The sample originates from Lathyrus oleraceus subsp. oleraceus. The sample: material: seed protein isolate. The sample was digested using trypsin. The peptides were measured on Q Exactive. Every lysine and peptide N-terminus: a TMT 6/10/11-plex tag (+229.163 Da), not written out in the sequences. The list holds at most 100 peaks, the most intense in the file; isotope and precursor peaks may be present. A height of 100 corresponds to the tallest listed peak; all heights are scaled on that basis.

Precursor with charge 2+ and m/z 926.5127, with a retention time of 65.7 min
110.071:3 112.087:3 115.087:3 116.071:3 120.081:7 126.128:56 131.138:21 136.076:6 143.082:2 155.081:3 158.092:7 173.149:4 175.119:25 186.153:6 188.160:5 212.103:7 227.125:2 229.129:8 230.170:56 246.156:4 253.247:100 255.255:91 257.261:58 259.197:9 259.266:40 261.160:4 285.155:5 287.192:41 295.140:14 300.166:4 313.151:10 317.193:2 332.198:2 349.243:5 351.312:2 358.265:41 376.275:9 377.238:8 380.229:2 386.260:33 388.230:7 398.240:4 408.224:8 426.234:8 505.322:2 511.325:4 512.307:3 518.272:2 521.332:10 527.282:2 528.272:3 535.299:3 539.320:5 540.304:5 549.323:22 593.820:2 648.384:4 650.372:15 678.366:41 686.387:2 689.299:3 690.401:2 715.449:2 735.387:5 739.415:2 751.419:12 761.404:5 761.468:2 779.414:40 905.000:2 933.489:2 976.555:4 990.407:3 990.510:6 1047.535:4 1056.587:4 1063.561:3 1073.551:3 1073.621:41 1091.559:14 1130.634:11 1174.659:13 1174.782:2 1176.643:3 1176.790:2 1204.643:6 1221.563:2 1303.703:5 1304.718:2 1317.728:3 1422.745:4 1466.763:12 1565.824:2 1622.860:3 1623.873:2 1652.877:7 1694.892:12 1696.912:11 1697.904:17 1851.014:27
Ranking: {"GVYETPGGTILFAAAR": "99%"}
Elemental formula: C82[13C]4H135N20[15N]O24
Calculated monoisotopic mass: 1851.0093 Da
Cleavages seen: 15 of 15
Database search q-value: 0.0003
Observed mass: 1851.011 Da
Stretches of unproven order: none
Peak assignments:
y1	175.119
y2	246.156
y3	317.193
y4	388.230
y5	535.299
y6	648.384
y7	761.468
y10	976.555
y11	1073.621
y12	1174.659
y13	1303.703
y14	1466.763
y15	1565.824
b1	287.192
b2	386.260
b3	549.323
b4	678.366
b5	779.414
b7	933.489
b8	990.510
b9	1091.559
b10	1204.643
b11	1317.728
y1-NH3	158.092
y2-NH3	229.129
y3-NH3	300.166
y5-NH3	518.272
y11-NH3	1056.587
b5-H2O	761.404
b9-H2O	1073.551
a1	259.197
a2	358.265
a3	521.332
a4	650.372
a5	751.419
a9	1063.561
a10	1176.643
internal AA-CO	115.087
internal AA	143.082
internal PG	155.081
internal PGG	212.103
internal LF	261.160
internal TPGG	313.151
internal LFA	332.198
internal PGGTI	426.234
internal PGGTIL	539.320
immonium R-NH3	112.087
immonium F	120.081
immonium Y	136.076
whole tag	230.170
reporter ion	126.128
reporter ion	131.138